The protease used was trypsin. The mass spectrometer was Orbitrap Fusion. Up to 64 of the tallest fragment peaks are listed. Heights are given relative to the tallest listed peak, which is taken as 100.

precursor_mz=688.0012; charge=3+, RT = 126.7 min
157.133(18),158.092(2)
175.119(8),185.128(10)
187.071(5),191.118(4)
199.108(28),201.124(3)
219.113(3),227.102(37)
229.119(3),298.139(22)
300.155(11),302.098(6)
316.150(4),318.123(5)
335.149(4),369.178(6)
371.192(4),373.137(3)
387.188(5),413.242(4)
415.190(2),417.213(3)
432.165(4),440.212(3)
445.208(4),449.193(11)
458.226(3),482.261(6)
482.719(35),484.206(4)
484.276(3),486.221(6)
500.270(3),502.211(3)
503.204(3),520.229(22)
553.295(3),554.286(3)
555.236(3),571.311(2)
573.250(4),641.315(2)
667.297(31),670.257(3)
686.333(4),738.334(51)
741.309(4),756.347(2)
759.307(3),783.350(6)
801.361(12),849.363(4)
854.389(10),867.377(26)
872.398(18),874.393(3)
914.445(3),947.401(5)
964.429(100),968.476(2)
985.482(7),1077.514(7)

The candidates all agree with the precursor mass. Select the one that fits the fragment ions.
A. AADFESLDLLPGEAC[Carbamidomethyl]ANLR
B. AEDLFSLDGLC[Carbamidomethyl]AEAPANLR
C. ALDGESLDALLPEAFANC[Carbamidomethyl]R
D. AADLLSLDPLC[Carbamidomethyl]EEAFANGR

C. The b and y ion matches total 2 for A, 1 for B, 18 for C and 5 for D.

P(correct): 99%
Peak annotations: y1 (175.119) | y2 (335.149) | y3 (449.193) | y4 (520.229) | y5 (667.297) | y6 (738.334) | y7 (867.377) | y8 (964.429) | y8++ (482.719) | y9 (1077.514) | b2 (185.128) | b3 (300.155) | b5 (486.221) | b6 (573.250) | b7 (686.333) | b8 (801.361) | b9 (872.398) | b10 (985.482) | y1-NH3 (158.092) | y2-NH3 (318.123) | y3-NH3 (432.165) | y4-NH3 (503.204) | y7-H2O (849.363) | y8-NH3 (947.401) | b6-H2O (555.236) | b8-H2O (783.350) | b9-H2O (854.389) | a2 (157.133) | a5 (458.226) | internal-GE (187.071) | internal-AF-CO (191.118) | internal-PE-CO (199.108) | internal-SL (201.124) | internal-AF (219.113) | internal-PE (227.102) | internal-LD (229.119) | internal-PEA (298.139) | internal-DGE (302.098) | internal-SLD (316.150) | internal-GESL (387.188) | internal-LDAL (413.242) | internal-PEAF (445.208)